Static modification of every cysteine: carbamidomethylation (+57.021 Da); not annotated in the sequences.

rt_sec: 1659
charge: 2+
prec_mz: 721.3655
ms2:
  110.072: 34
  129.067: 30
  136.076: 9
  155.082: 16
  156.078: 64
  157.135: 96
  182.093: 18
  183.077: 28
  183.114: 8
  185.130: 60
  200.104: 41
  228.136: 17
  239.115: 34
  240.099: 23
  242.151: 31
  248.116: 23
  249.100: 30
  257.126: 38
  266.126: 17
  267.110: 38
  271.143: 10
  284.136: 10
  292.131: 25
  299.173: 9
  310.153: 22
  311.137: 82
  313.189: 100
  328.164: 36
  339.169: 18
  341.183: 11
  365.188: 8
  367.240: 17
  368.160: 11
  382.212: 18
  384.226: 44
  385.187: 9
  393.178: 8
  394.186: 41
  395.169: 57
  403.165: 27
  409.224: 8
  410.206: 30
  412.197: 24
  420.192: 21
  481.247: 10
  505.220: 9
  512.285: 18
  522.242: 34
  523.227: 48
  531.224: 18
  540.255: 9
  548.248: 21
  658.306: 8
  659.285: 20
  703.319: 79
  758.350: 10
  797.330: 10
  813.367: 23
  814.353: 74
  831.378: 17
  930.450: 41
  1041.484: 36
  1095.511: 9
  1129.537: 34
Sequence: ALQAQVQYQQQH
Confidence: almost certain, 99%
PTMs: none | Chemical formula: C62H96N20O20 | Calculated mass: 1440.7110 Da | Error: +3.8 ppm | Explained intensity: 67% | Protein match: Spindle assembly abnormal protein 6 homolog (SASS6, Q6UVJ0) | Protein positions: 221-232 | Observed mass: 1440.716 Da | Stretches of unproven order: A1-L2
Peak identities:
- 110.072: immonium H
- 136.076: immonium Y
- 156.078: y1
- 157.135: a2
- 185.130: b2
- 200.104: int QA
- 228.136: int QV
- 242.151: int LQ
- 257.126: int QQ
- 266.126: y2-H2O
- 267.110: y2-NH3
- 284.136: y2
- 292.131: int QY
- 299.173: int AQV
- 313.189: b3
- 328.164: int QAQ
- 384.226: b4
- 385.187: int QQQ
- 394.186: y3-H2O
- 395.169: y3-NH3
- 412.197: y3
- 420.192: int QYQ
- 512.285: b5
- 522.242: y4-H2O
- 523.227: y4-NH3
- 540.255: y4
- 548.248: int QYQQ
- 703.319: y5
- 814.353: y6-NH3
- 831.378: y6
- 930.450: y7
- 1041.484: y8-NH3
- 1129.537: y9

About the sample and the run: The specimen is from Homo sapiens. Note that fragmentation was by HCD.